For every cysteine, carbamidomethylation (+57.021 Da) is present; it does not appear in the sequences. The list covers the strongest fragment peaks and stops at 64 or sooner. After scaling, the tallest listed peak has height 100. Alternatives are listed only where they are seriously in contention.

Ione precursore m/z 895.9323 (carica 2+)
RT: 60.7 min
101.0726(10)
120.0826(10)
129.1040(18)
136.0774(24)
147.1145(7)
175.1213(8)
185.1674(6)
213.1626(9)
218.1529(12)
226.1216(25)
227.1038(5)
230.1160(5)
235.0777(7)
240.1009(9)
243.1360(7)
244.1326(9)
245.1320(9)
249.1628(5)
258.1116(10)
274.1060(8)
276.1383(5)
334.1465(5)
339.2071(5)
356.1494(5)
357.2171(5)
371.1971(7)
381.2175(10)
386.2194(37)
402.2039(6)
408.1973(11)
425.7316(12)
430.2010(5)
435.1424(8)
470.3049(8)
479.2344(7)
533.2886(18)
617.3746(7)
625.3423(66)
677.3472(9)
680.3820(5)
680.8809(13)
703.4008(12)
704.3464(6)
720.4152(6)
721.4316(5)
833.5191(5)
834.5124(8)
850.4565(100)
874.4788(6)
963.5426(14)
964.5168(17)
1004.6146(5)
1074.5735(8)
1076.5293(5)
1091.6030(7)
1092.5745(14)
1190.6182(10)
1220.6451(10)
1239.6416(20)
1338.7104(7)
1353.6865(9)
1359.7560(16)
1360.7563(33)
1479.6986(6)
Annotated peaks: 101.0726: imm(Q), 120.0826: imm(F), 175.1213: y1, 235.0777: b2, 258.1116: b3-64, 386.2194: y3, 425.7316: y7^2+, 435.1424: b4-18, 533.2886: y4, 703.4008: y6, 850.4565: y7, 964.5168: y8, 1092.5745: y9, 1239.6416: y10, 1338.7104: y11
Ranking: {"SM[Oxidation]SMVFQNFGLFPNR": "80%", "SMSM[Oxidation]VFQNFGLFPNR": "20%"}
Localization is not certain.
Precursor neutral mass: 1789.850 Da
Likely also present: DKLLFQESTQYLEQLPQPFYAK/3 at m/z 896.14, with 147.1145: y1, 218.1529: y2, 244.1326: b2, 357.2171: b3, 381.2175: y3, 470.3049: b4, 617.3746: b5, 625.3423: y5, 874.4788: b7, 963.5426: y8, 1091.6030: y9, 1190.6182: b10, 1220.6451: y10, 1353.6865: b11

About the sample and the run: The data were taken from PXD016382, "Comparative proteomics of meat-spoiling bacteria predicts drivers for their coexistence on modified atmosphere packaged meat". The digest was prepared with trypsin. Instrument = Q Exactive HF-X; fragmentation = HCD.